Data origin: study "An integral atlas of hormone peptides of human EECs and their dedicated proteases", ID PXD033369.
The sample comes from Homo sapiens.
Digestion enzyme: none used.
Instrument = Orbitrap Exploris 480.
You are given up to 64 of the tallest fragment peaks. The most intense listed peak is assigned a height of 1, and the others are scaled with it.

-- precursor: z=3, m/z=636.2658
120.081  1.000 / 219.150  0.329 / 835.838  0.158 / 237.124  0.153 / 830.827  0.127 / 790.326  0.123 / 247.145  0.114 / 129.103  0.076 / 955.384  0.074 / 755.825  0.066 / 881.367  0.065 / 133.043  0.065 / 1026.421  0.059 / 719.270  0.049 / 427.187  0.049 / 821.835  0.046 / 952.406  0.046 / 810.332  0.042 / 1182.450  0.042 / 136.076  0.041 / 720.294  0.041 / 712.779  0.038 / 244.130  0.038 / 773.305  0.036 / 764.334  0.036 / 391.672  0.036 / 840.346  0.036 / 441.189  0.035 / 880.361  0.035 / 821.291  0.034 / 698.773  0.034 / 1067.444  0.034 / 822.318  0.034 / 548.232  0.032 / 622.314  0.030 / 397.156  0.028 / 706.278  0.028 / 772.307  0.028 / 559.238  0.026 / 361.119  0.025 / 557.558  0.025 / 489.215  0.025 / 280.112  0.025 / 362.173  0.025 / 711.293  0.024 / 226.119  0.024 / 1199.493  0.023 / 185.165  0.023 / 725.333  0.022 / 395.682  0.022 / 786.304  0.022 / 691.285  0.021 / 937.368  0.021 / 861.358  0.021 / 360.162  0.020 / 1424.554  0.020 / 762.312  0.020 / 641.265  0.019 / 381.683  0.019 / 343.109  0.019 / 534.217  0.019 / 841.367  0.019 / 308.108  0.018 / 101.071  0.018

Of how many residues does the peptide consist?
The peptide has 16 residues.

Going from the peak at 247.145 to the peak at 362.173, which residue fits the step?
Observed difference: 115.028. Matching residue: aspartate (D). Residue mass: 115.027.

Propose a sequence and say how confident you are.
#1 FVDKC[Carbamidomethyl]C[Carbamidomethyl]AADDKEAC[Carbamidomethyl]FA	99%

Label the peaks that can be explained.
237.124: y2 +FA; 397.156: y3 +C[Carbamidomethyl]; 725.333: y6 +KEA; 840.346: y7 +D; 955.384: y8 +D; 1026.421: y9 +A; 773.305: y13^2; 830.827: y14^2 +D; 880.361: y15^2 +V; 247.145: b2 +FV; 362.173: b3 +D; 810.332: b6 +KC[Carbamidomethyl]C[Carbamidomethyl]; 881.367: b7 +A; 441.189: b7^2; 952.406: b8 +A; 1067.444: b9 +D; 534.217: b9^2; 1182.450: b10 +D; 720.294: b12^2 +KE; 755.825: b13^2 +A; 835.838: b14^2 +C[Carbamidomethyl]; 937.368: y8-H2O; 822.318: y14-NH3^2; 711.293: b12-H2O^2; 219.150: a2; 244.130: DK internal; 280.112: C[Carbamidomethyl]F-CO internal; 308.108: C[Carbamidomethyl]F internal; 343.109: EAC[Carbamidomethyl]-H2O internal; 361.119: EAC[Carbamidomethyl] internal; 489.215: KEAC[Carbamidomethyl] internal; 120.081: immonium F; 133.043: immonium C(cam)

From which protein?
Albumin (ALB, P02769, Bos taurus), residues 577 to 592.

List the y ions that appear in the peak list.
y2, y3, y6, y7, y8, y9, y13, y14 and y15.

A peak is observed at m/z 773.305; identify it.
You are looking at y13^2 at m/z 773.305, which corresponds to the last 13 residues (KCCAADDKEACFA), charge 2+.